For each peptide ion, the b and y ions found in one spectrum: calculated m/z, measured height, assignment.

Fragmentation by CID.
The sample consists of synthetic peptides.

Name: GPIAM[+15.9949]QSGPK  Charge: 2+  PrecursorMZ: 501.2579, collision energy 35
(734.350) 100 = y7+ / (663.313) 40 = y6+ / (847.434) 20 = y8+ / (472.747) 15 = y9++ / (268.166) 13 = b3+ /
(516.278) 12 = y5+ / (301.187) 10 = y3+ / (388.219) 10 = y4+ / (155.081) 9 = b2+ / (339.203) 8 = b4+ /
(424.221) 8 = y8++ / (486.238) 6 = b5+ / (701.329) 5 = b7+ / (244.166) 4 = y2+ / (758.350) 4 = b8+ /
(614.297) 3 = b6+ / (367.679) 2 = y7++

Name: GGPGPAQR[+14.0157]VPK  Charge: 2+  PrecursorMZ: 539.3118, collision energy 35
(482.290) 100 = y9++ / (834.458) 49 = b9+ / (244.166) 23 = y2+ / (809.499) 22 = y7+ / (405.253) 20 = y7++ /
(866.521) 14 = y8+ / (510.801) 9 = y10++ / (417.733) 8 = b9++ / (466.259) 8 = b10++ / (513.351) 8 = y4+ /
(269.124) 7 = b4+ / (641.409) 7 = y5+ / (735.390) 6 = b8+ / (437.214) 4 = b6+ / (433.764) 3 = y8++ /
(712.446) 3 = y6+ / (212.103) 2 = b3+ / (343.234) 2 = y3+ / (366.177) 2 = b5+ / (565.273) 1 = b7+

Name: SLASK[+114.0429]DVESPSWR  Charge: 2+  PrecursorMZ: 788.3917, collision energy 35
(632.315) 100 = y5+ / (545.283) 87 = y4+ / (761.358) 63 = y6+ / (688.334) 57 = y11++ / (975.453) 56 = y8+ /
(652.815) 42 = y10++ / (944.468) 41 = b8+ / (1031.500) 35 = b9+ / (860.426) 28 = y7+ / (815.426) 18 = b7+ /
(716.357) 15 = b6+ / (609.299) 14 = y9++ / (601.330) 12 = b5+ / (744.876) 12 = y12++ / (1217.591) 9 = y9+ /
(1304.623) 7 = y10+ / (1401.664) 7 = b12+ / (361.198) 4 = y2+ / (448.230) 4 = y3+ / (516.254) 4 = b9++ /
(1375.660) 4 = y11+ / (272.160) 3 = b3+ / (359.193) 2 = b4+ / (701.336) 2 = b12++ / (1128.553) 2 = b10+ /
(1215.585) 2 = b11+

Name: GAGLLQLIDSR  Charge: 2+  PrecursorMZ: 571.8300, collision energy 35
(731.405) 100 = y6+ / (844.489) 80 = y7+ / (543.319) 65 = y10++ / (490.262) 60 = y4+ / (603.346) 55 = y5+ /
(377.178) 49 = y3+ / (262.151) 40 = y2+ / (766.482) 36 = b8+ / (412.255) 33 = b5+ / (881.509) 30 = b9+ /
(653.398) 27 = b7+ / (540.314) 21 = b6+ / (299.171) 19 = b4+ / (507.801) 16 = y9++ / (422.748) 7 = y7++ /
(479.290) 6 = y8++ / (1014.594) 4 = y9+ / (175.119) 3 = y1+ / (186.087) 3 = b3+ / (957.573) 3 = y8+ /
(968.541) 3 = b10+ / (366.206) 2 = y6++

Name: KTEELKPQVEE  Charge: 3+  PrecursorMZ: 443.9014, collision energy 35
(591.822) 100 = b10++ / (527.301) 45 = b9++ / (601.283) 23 = y5+ / (148.060) 16 = y1+ / (365.211) 7 = b6++ /
(477.766) 7 = b8++ / (277.103) 4 = y2+ / (488.235) 2 = b4+ / (486.256) 1 = y8++

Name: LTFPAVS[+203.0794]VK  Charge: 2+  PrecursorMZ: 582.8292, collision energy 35
(803.451) 100 = y6+ / (475.763) 93 = y7++ / (950.519) 43 = y7+ / (215.139) 11 = b2+ / (536.293) 7 = y3+ /
(402.229) 6 = y6++ / (362.207) 5 = b3+ / (629.366) 5 = b6+ / (526.287) 3 = y8++ / (635.361) 3 = y4+ /
(706.398) 3 = y5+ / (530.297) 2 = b5+ / (1051.567) 2 = y8+

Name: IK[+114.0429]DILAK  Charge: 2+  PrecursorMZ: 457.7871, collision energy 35
(401.245) 100 = y6++ / (559.345) 50 = y5+ / (768.461) 18 = b6+ / (801.483) 17 = y6+ / (444.318) 16 = y4+ /
(471.256) 13 = b3+ / (697.424) 12 = b5+ / (218.150) 10 = y2+ / (356.229) 9 = b2+ / (331.234) 7 = y3+ /
(147.113) 6 = y1+ / (584.340) 6 = b4+

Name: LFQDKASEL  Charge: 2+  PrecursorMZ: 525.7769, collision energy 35
(790.394) 100 = y7+ / (261.160) 34 = b2+ / (662.336) 29 = y6+ / (460.230) 27 = b8++ / (919.452) 26 = b8+ /
(395.701) 17 = y7++ / (469.235) 11 = y8++ / (389.218) 9 = b3+ / (632.340) 7 = b5+ / (703.377) 7 = b6+ /
(419.214) 5 = y4+ / (504.245) 5 = b4+ / (547.309) 5 = y5+ / (937.463) 5 = y8+ / (348.177) 3 = y3+